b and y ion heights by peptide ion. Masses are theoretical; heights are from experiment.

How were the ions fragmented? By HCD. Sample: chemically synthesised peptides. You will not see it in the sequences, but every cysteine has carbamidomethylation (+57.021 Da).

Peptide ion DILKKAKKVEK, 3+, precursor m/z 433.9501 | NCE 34
147.113[31] "y1"
229.118[28] "b2"
276.155[12] "y2"
316.211[3] "y5^2"
351.729[3] "y6^2"
375.224[13] "y3"
399.266[6] "b7^2"
415.777[18] "y7^2"
463.313[11] "b8^2"
479.824[43] "y8^2"
503.319[17] "y4"
512.847[4] "b9^2"
536.366[100] "y9^2"
577.369[11] "b10^2"
598.392[6] "b5"
631.414[10] "y5"
702.451[28] "y6"
830.546[43] "y7"
925.619[8] "b8"

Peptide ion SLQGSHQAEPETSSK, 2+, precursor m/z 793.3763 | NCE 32
147.113[13] "y1"
201.123[12] "b2"
234.145[27] "y2"
321.177[26] "y3"
329.182[6] "b3"
386.203[5] "b4"
422.225[36] "y4"
473.235[2] "b5"
518.246[1] "b10^2"
551.267[4] "y5"
557.262[21] "y10^2"
582.768[3] "b11^2"
600.778[6] "y11^2"
610.294[17] "b6"
629.289[19] "y12^2"
633.291[2] "b12^2"
648.320[100] "y6"
693.318[22] "y13^2"
720.323[6] "b14^2"
738.353[27] "b7"
749.860[9] "y14^2"
777.362[17] "y7"
809.390[22] "b8"
848.400[39] "y8"
938.433[79] "b9"
976.458[22] "y9"
1035.485[1] "b10"
1113.517[22] "y10"
1164.528[17] "b11"
1200.549[8] "y11"
1257.571[27] "y12"
1265.576[5] "b12"
1352.608[5] "b13"
1385.629[5] "y13"
1439.640[4] "b14"

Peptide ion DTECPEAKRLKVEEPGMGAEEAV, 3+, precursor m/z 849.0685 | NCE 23
118.086[31] "y1"
189.123[69] "y2"
318.166[15] "y3"
447.209[8] "y4"
506.155[8] "b4"
778.891[8] "b13^2"
843.412[92] "b14^2"
860.382[15] "y9"
920.449[15] "b16^2"
985.969[46] "b17^2"
1014.480[23] "b18^2"
1020.525[15] "y19^2"
1049.998[62] "b19^2"
1100.541[15] "y20^2"
1114.520[77] "b20^2"
1165.062[8] "y21^2"
1179.041[100] "b21^2"
1214.560[38] "b22^2"